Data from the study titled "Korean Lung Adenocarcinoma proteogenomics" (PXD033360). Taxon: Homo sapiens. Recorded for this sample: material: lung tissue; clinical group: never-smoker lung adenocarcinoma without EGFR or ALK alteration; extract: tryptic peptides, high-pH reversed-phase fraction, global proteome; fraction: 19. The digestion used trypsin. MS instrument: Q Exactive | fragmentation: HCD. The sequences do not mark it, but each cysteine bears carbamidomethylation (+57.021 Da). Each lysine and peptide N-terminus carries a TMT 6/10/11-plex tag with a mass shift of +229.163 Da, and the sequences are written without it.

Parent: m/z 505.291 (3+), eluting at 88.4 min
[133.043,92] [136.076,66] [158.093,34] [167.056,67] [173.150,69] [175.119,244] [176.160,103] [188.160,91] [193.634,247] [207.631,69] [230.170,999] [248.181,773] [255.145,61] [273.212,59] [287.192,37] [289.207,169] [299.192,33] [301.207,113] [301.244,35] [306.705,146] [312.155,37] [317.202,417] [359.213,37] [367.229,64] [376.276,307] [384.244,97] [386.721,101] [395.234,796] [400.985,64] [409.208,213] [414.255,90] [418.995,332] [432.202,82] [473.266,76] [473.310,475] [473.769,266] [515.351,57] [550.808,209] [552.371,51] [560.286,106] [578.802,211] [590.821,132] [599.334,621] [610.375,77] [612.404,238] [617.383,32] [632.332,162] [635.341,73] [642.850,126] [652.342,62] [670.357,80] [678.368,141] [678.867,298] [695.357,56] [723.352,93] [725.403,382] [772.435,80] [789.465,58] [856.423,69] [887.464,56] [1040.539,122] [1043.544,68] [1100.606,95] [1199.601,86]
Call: SPPVDCPRK
Confidence in the match: 99%
Mods: only the fixed ones; Chemical formula: C60[13C]8H114N16[15N]2O18S; Monoisotopic mass: 1512.8488 Da; Explained intensity: 50%; Bonds covered: 5 of 8; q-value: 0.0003; Source protein: F-actin-uncapping protein LRRC16A (CARMIL1, Q5VZK9); Stretches of unproven order: P3-V4, C6-R8
Ion assignments: imm C(cam) = 133.04 | tag ion = 230.17 | a1 = 289.21 | y3-NH3^2+ = 306.71 | int(PVD) = 312.16 | b1 = 317.20 | y1 = 376.28 | y4-NH3^2+ = 386.72 | y4^2+ = 395.23 | int(PPVD) = 409.21 | b2 = 414.26 | y2-NH3 = 515.35 | y7^2+ = 550.81 | y8-NH3^2+ = 590.82 | y8^2+ = 599.33 | b4 = 610.38 | y3-NH3 = 612.40 | b5 = 725.40 | y4-NH3 = 772.44 | y4 = 789.47 | y5-NH3 = 887.46 | y7 = 1100.61